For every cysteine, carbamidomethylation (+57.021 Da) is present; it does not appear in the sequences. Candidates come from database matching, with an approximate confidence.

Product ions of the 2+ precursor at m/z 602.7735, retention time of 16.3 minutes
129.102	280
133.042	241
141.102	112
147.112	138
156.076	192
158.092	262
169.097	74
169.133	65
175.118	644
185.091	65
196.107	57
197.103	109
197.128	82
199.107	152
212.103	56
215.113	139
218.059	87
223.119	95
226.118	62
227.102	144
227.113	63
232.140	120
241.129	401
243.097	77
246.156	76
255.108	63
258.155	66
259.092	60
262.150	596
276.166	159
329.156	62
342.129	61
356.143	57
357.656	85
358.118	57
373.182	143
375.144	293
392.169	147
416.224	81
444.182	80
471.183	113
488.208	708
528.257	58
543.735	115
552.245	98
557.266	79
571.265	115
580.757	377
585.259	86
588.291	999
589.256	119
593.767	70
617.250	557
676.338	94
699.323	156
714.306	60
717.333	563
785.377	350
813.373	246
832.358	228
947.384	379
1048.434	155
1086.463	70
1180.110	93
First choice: TRDDEPVCGR
Match confidence: near certain
Competing matches: -
Theoretical neutral mass: 1203.5302 Da
Error: +1.8 ppm
Share of listed intensity explained: 69%
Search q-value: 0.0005
Protein: Adipocyte plasma membrane-associated protein (APMAP, Q9HDC9)
Location: 142-151
Precursor neutral mass: 1203.532 Da
Peak annotations:
ion	m/z
y1	175.118
y2	232.140
y3	392.169
y5	588.291
y6	717.333
y7	832.358
y8	947.384
y9^2	552.245
b2	258.155
b3	373.182
b4	488.208
b5	617.250
b6	714.306
b6^2	357.656
b7	813.373
y1-17	158.092
y2-17	215.113
y3-17	375.144
y5-17	571.265
y6-18	699.323
y9-17	1086.463
y9-17^2	543.735
b2-17	241.129
b4-17	471.183
a5	589.256
a7	785.377
precursor-18^2	593.767
internal PV-28	169.133
internal PV	197.128
internal EP-28	199.107
internal CG	218.059
internal EP	227.102
internal DEP	342.129
Imm-C(cam)	133.042

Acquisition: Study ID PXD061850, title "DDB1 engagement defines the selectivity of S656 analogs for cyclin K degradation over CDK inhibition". Organism(s): Homo sapiens. Conditions of this sample: strain: OCI-AML5; material: cells. Digested with trypsin. Acquired on Q Exactive HF with HCD.